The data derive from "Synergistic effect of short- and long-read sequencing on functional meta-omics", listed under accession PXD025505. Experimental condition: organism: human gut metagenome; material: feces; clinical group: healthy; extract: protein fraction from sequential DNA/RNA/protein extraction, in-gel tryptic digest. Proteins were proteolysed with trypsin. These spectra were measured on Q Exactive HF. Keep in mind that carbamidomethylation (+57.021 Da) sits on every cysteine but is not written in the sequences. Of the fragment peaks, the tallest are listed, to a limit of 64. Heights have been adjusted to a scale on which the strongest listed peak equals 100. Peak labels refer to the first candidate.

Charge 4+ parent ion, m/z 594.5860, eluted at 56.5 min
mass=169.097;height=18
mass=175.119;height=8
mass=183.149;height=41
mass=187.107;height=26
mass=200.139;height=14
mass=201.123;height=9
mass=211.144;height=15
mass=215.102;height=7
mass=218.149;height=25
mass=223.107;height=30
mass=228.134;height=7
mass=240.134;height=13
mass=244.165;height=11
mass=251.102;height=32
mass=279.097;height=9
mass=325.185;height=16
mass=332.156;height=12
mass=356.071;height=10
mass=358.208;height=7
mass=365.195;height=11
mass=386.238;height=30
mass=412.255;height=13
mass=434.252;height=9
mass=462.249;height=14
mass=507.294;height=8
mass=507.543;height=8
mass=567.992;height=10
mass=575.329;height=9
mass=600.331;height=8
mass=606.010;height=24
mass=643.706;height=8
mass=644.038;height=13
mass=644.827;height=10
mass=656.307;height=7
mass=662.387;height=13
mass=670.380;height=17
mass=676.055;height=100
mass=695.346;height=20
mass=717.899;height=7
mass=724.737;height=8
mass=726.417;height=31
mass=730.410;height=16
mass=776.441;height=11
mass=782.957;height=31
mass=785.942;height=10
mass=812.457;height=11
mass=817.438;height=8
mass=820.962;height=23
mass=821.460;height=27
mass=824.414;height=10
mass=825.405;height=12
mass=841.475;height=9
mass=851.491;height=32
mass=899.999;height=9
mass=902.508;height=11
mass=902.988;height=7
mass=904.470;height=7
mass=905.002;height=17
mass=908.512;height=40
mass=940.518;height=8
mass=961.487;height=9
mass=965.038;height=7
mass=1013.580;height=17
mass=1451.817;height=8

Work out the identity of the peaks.
- 218.15: y2 +AK
- 386.24: y4 +PA
- 841.48: y9
- 662.39: y13++
- 1451.82: y14 +Q
- 726.42: y14++
- 782.96: y15++ +I
- 851.49: y16++ +H
- 567.99: y16+++
- 908.51: y17++ +N
- 606.01: y17+++
- 643.71: y18+++ +I
- 1013.58: y19++ +P
- 676.06: y19+++
- 507.29: y19++++
- 730.41: y20+++ +Y
- 187.11: b2 +VS
- 200.14: y2-H2O
- 201.12: y2-NH3
- 717.90: y14-NH3++
- 900.00: y17-NH3++
- 169.10: b2-H2O
- 332.16: b3-H2O
- 183.15: int(PI-CO)
- 211.14: int(PI)
- 223.11: int(SY-CO)
- 228.13: int(IN)
- 240.13: int(APA)
- 251.10: int(SY)
- 325.19: int(PIN)
- 365.20: int(INH)
- 575.33: int(PINHI)
- 507.54: y19++++ isotope
- 644.04: y18+++ isotope

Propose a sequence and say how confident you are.
* VSYPINHIQNIVRPISSAPAAK - confident, 99%